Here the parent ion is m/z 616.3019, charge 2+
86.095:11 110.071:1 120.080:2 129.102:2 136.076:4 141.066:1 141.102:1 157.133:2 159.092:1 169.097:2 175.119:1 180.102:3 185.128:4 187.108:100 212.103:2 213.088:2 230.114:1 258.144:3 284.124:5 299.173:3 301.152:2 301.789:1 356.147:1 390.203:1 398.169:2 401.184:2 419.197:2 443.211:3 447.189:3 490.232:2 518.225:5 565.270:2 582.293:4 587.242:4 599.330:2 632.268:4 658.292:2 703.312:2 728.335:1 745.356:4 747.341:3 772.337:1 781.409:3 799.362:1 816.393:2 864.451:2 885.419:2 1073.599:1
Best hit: IANPDAYASAAPA
ID confidence: confident
Modified residues: none
Molecular formula: C54H82N14O19
Monoisotopic mass: 1230.5881 Da
Precursor error: +1.0 ppm
Intensity explained: 77%
Protein's organism: Sordaria macrospora
Peak annotations: 86.095 -> imm. L/I | 136.076 -> imm. Y | 157.133 -> a(2) | 169.097 -> y(2)-18 | 185.128 -> b(2) | 187.108 -> y(2) | 212.103 -> NP internal | 213.088 -> PD internal | 230.114 -> ASA internal | 258.144 -> y(3) | 284.124 -> PDA internal | 299.173 -> b(3) | 301.152 -> ASAA internal | 398.169 -> ANPD internal | 447.189 -> PDAY internal | 518.225 -> PDAYA internal | 565.270 -> b(6)-17 | 582.293 -> b(6) | 728.335 -> b(7)-17 | 745.356 -> b(7) | 799.362 -> b(8)-17 | 816.393 -> b(8) | 885.419 -> b(9)-18

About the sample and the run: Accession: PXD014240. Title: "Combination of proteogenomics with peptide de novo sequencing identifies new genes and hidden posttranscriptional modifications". Sample: Sordaria macrospora. Conditions of this sample: strain: R19027 (wild type); genotype: wild type; genome: PRJNA391581; material: mycelium; time: 7 days; medium: BMM liquid medium; method: trypsin digestion, pH 8. Digestion of the proteins employed trypsin.